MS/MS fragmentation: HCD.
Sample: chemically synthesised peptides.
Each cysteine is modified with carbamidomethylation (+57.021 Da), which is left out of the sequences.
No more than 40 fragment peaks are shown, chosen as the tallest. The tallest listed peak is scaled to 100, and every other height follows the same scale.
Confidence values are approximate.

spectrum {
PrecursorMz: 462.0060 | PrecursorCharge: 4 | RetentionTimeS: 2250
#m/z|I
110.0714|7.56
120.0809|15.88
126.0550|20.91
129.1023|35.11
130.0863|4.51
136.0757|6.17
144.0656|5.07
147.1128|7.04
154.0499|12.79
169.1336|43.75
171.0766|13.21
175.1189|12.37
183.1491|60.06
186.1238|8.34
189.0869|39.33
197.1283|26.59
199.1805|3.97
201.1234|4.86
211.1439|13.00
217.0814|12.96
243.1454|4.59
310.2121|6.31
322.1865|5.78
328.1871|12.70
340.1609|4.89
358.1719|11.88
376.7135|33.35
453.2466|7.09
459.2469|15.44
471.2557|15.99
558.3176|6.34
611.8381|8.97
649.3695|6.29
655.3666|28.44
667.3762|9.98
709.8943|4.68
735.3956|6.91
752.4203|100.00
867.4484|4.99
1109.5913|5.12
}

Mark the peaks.
* 110.0714 = immonium H
* 120.0809 = immonium F
* 169.1336 = int. PV-CO
* 175.1189 = y1
* 183.1491 = int. PI-CO
* 186.1238 = int. GK
* 189.0869 = a2
* 197.1283 = int. PV
* 211.1439 = int. PI
* 217.0814 = b2
* 243.1454 = int. GGK
* 310.2121 = int. IPV
* 322.1865 = y2
* 328.1871 = y5++
* 358.1719 = int. GGKD
* 376.7135 = y6++
* 459.2469 = y3
* 558.3176 = y4
* 611.8381 = y11++
* 655.3666 = y5
* 709.8943 = y13++
* 735.3956 = y6-NH3
* 752.4203 = y6
* 867.4484 = y7
* 1109.5913 = y10

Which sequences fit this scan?
1. SEPIPVLGGKDPPVHFR	0.99

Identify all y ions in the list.
y1, y2, y3, y4, y5, y6, y7, y10, y11 and y13.

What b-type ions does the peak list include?
b2.

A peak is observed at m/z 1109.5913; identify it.
The peak at m/z 1109.5913 is the ion y10, which here means the last 10 residues (GGKDPPVHFR), charge 1+.